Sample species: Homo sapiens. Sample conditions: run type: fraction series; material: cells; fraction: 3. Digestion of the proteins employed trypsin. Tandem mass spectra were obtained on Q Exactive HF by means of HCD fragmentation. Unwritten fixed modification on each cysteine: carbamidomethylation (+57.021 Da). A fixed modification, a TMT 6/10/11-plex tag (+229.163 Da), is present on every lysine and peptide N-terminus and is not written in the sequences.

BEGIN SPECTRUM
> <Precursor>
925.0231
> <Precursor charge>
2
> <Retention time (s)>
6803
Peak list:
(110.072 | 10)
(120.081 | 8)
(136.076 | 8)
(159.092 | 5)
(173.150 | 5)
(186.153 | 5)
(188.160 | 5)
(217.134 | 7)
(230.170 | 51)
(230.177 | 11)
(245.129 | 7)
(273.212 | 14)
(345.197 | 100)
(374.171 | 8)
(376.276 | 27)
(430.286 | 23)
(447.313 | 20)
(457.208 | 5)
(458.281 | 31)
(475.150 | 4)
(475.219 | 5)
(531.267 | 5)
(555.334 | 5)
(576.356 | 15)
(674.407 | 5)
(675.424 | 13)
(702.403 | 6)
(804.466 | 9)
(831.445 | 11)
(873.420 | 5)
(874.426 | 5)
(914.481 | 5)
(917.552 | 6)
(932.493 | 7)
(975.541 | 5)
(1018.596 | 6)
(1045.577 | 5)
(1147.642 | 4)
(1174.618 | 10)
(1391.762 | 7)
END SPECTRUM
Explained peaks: 376.276 y1 | 447.313 y2 | 576.356 y3 | 675.424 y4 | 804.466 y5 | 917.552 y6 | 1018.596 y7 | 1147.642 y8 | 1391.762 y10 | 345.197 b1 | 458.281 b2 | 555.334 b3 | 702.403 b4 | 831.445 b5 | 932.493 b6 | 1045.577 b7 | 1174.618 b8 | 914.481 b6-H2O | 430.286 a2 | 674.407 a4 | 217.134 internal-PF-CO | 245.129 internal-PF | 374.171 internal-PFE | 475.219 internal-PFET | 120.081 F immonium | 230.170 intact tag
Candidates, best first:
1) DLPFETLEVEAK (99%)
Modifications: only the fixed ones
Molecular formula: C79[13C]8H139N15[15N]2O26
Calculated mass: 1848.0286 Da
Precursor mass error: +1.6 ppm
Matched intensity: 82%
Bonds covered: 11 of 11
Precursor neutral mass: 1848.032 Da
Order taken from the database: none